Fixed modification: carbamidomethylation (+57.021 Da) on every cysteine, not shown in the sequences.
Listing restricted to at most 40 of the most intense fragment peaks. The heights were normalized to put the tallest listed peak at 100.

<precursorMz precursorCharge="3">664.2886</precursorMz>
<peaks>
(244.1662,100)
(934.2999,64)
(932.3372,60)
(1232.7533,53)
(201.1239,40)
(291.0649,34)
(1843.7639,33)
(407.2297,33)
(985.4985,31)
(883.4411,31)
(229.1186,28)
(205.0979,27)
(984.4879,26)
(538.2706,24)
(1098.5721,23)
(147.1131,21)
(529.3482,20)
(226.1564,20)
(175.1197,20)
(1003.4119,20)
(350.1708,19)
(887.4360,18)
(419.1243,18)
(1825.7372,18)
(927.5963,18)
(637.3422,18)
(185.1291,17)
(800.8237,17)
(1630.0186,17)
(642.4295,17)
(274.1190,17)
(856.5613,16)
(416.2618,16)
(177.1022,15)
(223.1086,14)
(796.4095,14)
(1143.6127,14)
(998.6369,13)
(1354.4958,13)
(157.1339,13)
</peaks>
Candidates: {"FGSVTECDVASYVMYPK plus a potassium ion in place of a proton (+37.956 Da), site not determined": "90%"}
Protein: Pyruvate carboxylase (SMACR_05967, A0A8S8ZUM7)
Residues: 968-984
Organism: Sordaria macrospora
Fragment matches: 147.11 [y1], 177.10 [a2], 201.12 [VT internal], 205.10 [b2], 226.16 [y2-H2O], 244.17 [y2], 274.12 [b3-H2O], 350.17 [SYV internal], 407.23 [y3], 538.27 [y4], 637.34 [y5], 800.82 [y13²⁺], 887.44 [y7], 934.30 [b8], 1354.50 [b12], 1843.76 [y16]

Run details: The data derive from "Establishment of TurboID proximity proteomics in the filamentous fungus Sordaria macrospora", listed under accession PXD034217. Species sampled: Sordaria macrospora. Sample conditions: material: mycelium; medium: Sordaria Westergaard's medium with 50 nM biotin and 40 mg/L arginine; time: 4 days growth; treatment: biotin boost 10 µM, 30 min; extract: biotin affinity purification (Strep-Tactin). The proteins had been digested by trypsin. Mass spectrometer: Q Exactive HF. Peaks come from MaxQuant's processed lists, in which most multiply charged fragments are given as 1+.